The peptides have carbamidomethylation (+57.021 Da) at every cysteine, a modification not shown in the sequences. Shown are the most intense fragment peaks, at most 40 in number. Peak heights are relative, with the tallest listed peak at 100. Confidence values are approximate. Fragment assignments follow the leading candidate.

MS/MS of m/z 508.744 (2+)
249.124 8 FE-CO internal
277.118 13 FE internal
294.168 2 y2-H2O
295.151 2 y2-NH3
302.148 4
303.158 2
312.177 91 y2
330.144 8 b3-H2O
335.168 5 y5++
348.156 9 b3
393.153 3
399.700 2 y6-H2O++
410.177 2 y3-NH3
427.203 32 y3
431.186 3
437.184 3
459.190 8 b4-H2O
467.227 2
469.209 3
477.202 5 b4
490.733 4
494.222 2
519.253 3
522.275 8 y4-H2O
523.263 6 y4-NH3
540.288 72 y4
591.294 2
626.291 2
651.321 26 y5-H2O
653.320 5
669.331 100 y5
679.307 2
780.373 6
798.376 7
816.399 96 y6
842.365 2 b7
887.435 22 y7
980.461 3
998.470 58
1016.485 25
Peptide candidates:
1. EAFELDHR | confident
PTMs: none
Molecular formula: C44H65N13O15
Monoisotopic mass: 1015.4723 Da
Cleavages seen: 7 of 7
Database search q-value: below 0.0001
Protein's organism: Caulobacter vibrioides
Measured neutral mass: 1015.473 Da
Order not fixed by the main ion series: none

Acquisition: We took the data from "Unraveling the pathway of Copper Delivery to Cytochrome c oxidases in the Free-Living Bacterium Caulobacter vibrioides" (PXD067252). The specimen is from Caulobacter vibrioides NA1000. Recorded for this sample: strain: NA1000; material: whole cells. The peptides result from digestion with trypsin. The instrument was timsTOF Pro.